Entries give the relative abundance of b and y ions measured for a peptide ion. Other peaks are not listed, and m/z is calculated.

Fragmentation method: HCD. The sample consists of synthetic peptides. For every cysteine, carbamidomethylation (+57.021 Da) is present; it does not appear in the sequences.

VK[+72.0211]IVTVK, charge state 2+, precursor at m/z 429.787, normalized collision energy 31
147.113,76 <y1>
246.181,20 <y2>
300.192,57 <b2>
347.229,37 <y3>
380.252,14 <y6++>
413.276,24 <b3>
446.297,21 <y4>
512.344,10 <b4>
559.381,100 <y5>
613.392,3 <b5>
759.497,58 <y6>

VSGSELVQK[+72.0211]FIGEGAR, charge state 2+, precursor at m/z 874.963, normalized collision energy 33
175.119,8 <y1>
187.108,7 <b2>
244.129,4 <b3>
246.156,2 <y2>
303.178,21 <y3>
331.161,3 <b4>
432.220,8 <y4>
460.204,7 <b5>
489.242,48 <y5>
539.288,2 <y9++>
573.288,18 <b6>
574.303,3 <b10++>
588.822,1 <y10++>
602.326,24 <y6>
645.364,1 <y11++>
672.356,4 <b7>
749.394,49 <y7>
800.415,2 <b8>
825.428,1 <y15++>
949.510,52 <y8>
1000.531,3 <b9>
1077.569,100 <y9>
1147.599,1 <b10>
1176.637,73 <y10>
1260.683,1 <b11>
1289.721,33 <y11>
1418.764,11 <y12>
1505.796,3 <y13>
1562.817,6 <y14>
1649.849,3 <y15>

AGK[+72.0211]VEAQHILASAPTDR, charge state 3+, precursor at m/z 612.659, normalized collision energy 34
129.066,11 <b2>
175.119,51 <y1>
244.627,5 <y4++>
329.182,100 <b3>
428.250,6 <b4>
447.227,12 <b8++>
488.246,28 <y4>
540.793,16 <y10++>
557.293,2 <b5>
559.283,12 <y5>
595.830,5 <b11++>
628.330,4 <b6>
640.341,8 <y12++>
646.315,39 <y6>
704.863,17 <y13++>
717.353,65 <y7>
754.397,29 <y14++>
830.437,100 <y8>
831.428,45 <b16++>
854.455,5 <y15++>
882.966,4 <y16++>
893.448,7 <b8>
943.521,42 <y9>
1006.532,3 <b9>
1080.580,20 <y10>
1208.638,2 <y11>
1279.675,2 <y12>